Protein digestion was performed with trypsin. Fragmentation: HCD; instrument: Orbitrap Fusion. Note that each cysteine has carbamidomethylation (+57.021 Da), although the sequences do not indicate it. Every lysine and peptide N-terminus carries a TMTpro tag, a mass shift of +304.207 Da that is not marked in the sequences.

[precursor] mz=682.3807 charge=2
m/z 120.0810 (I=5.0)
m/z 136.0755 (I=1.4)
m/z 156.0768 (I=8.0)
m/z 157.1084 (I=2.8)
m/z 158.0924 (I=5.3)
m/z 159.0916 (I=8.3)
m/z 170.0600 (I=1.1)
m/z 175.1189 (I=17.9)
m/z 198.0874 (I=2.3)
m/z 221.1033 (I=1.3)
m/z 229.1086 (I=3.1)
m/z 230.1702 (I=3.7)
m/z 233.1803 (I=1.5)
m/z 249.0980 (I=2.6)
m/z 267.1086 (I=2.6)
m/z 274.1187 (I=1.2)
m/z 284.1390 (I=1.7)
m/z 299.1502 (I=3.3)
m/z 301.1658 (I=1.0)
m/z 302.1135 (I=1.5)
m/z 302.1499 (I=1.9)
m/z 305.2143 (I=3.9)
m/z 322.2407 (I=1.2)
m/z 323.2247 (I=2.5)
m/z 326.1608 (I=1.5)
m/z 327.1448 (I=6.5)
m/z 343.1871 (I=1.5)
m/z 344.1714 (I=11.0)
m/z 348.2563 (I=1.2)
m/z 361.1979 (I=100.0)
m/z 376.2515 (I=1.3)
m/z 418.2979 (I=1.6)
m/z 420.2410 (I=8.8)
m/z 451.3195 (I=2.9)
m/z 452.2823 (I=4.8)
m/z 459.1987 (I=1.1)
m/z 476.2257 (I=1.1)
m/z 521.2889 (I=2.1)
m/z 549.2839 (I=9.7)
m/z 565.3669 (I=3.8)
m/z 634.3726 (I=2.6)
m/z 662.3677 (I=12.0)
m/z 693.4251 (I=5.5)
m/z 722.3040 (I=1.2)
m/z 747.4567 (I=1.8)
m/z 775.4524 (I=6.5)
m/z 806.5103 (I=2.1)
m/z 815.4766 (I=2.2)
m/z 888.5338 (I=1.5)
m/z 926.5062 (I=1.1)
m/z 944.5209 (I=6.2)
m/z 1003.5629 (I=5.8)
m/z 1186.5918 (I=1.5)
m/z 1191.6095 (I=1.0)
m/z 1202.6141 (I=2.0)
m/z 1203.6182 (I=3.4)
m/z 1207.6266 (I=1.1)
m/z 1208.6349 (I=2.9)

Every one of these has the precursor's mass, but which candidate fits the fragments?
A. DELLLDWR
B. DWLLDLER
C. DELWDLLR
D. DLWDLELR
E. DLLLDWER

Answer: A (DELLLDWR). Matching the b and y ions to the spectrum gives 11 for A, 3 for B, 6 for C, 3 for D and 3 for E.

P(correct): 0.99
Labelled peaks: 157.1084 y(1)-H2O; 158.0924 y(1)-NH3; 159.0916 imm(W); 175.1189 y(1); 274.1187 internal-DW-CO; 302.1135 internal-DW; 305.2143 intact tag; 343.1871 y(5)-NH3^2; 344.1714 y(2)-NH3; 361.1979 y(2); 420.2410 b(1); 459.1987 y(3)-NH3; 476.2257 y(3); 521.2889 a(2); 549.2839 b(2); 634.3726 a(3); 662.3677 b(3); 747.4567 a(4); 775.4524 b(4); 815.4766 y(6); 888.5338 b(5); 926.5062 y(7)-H2O; 944.5209 y(7); 1003.5629 b(6)